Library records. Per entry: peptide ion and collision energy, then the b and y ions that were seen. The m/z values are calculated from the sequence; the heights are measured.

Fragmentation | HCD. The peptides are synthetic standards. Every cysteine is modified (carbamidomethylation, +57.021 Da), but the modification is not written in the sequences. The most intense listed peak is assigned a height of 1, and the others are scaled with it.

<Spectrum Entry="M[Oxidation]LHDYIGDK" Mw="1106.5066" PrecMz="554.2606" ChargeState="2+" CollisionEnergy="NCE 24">
<mass>147.1128 261.1267 262.1397 319.1612 398.1856 424.2009 432.2453 480.7429 481.2078 513.2126 595.3086 676.2759 710.3356 789.3600 846.3815 847.3945 960.4785 961.4084</mass>
<i>0.270 0.250 0.080 0.290 0.220 1.000 0.080 0.070 0.020 0.150 0.190 0.120 0.310 0.210 0.090 0.760 0.060 0.270</i>
<annotation>"y1" "b2" "y2" "y3" "b3" "y7++" "y4" "y8++" "b8++" "b4" "y5" "b5" "y6" "b6" "b7" "y7" "y8" "b8"</annotation>
</Spectrum>

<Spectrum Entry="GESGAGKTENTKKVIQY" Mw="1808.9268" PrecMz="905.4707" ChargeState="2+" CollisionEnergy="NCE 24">
<mass>694.3624 750.9045 812.4387 814.9338</mass>
<i>0.167 0.667 0.167 1.000</i>
<annotation>"b14++" "b15++" "y15++" "b16++"</annotation>
</Spectrum>

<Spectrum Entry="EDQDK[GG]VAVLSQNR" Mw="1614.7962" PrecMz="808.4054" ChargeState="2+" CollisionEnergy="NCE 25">
<mass>175.1190 289.1619 373.1354 417.2205 488.1623 504.2525 564.8278 617.3365 622.3413 686.3706 716.4050 730.3002 743.8840 787.4421 829.3687 886.5105 900.4058 999.4742 1112.5582 1128.6484 1199.5902 1243.6753</mass>
<i>0.080 0.060 0.030 0.070 0.030 0.520 0.040 0.750 0.040 0.130 0.420 0.140 0.040 1.000 0.230 0.460 0.100 0.240 0.210 0.120 0.030 0.110</i>
<annotation>"y1" "y2" "b3" "y3" "b4" "y4" "y9++" "y5" "y10++" "y11++" "y6" "b5" "y12++" "y7" "b6" "y8" "b7" "b8" "b9" "y9" "b10" "y10"</annotation>
</Spectrum>

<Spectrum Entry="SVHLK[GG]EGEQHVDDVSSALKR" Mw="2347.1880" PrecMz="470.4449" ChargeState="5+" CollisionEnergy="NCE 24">
<mass>175.1190 187.1077 303.2139 324.1666 331.2032 340.1979 380.7374 404.7192 409.5544 416.2980 420.5424 433.2299 437.2507 438.2509 452.2406 453.5652 487.3351 495.2548 495.7644 514.2620 530.2499 545.2986 557.2762 574.3671 613.8280 630.3100 637.9888 661.3992 794.8712</mass>
<i>0.100 0.200 0.090 0.260 0.130 0.270 0.090 0.170 0.140 0.220 0.070 0.210 0.140 0.060 0.160 0.070 0.140 0.060 0.580 1.000 0.110 0.310 0.710 0.180 0.170 0.110 0.090 0.290 0.120</i>
<annotation>"y1" "b2" "y2" "b3" "y6++" "b5++" "y7++" "b6++" "y11+++" "y3" "b10+++" "b7++" "b4" "y8++" "y12+++" "b11+++" "y4" "y13+++" "y9++" "y14+++" "b13+++" "y10++" "y15+++" "y5" "y11++" "b10++" "y16+++" "y6" "b13++"</annotation>
</Spectrum>

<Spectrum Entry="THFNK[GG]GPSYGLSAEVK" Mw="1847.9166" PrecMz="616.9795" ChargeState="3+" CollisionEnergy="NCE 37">
<mass>147.1128 239.1139 246.1812 371.6852 375.2238 386.1823 400.1959 446.2609 492.2383 500.2252 533.2930 646.3770 703.3985 742.3631 799.3846 866.4618 953.4938 983.4694 1050.5466 1107.5681</mass>
<i>0.270 1.000 0.380 0.040 0.110 0.330 0.030 0.130 0.030 0.200 0.400 0.140 0.650 0.170 0.160 0.300 0.260 0.040 0.170 0.160</i>
<annotation>"y1" "b2" "y2" "b5++" "y3" "b3" "b6++" "y4" "b8++" "b4" "y5" "y6" "y7" "b5" "b6" "y8" "y9" "b8" "y10" "y11"</annotation>
</Spectrum>

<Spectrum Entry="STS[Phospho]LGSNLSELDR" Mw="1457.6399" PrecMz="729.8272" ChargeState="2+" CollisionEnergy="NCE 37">
<mass>175.1190 189.0870 290.1459 356.0854 403.2299 532.2725 619.3046 732.3887 846.4316 933.4636 990.4850 1103.5691</mass>
<i>0.370 0.110 0.080 0.050 0.140 0.120 0.510 0.250 0.240 0.430 1.000 0.180</i>
<annotation>"y1" "b2" "y2" "b3" "y3" "y4" "y5" "y6" "y7" "y8" "y9" "y10"</annotation>
</Spectrum>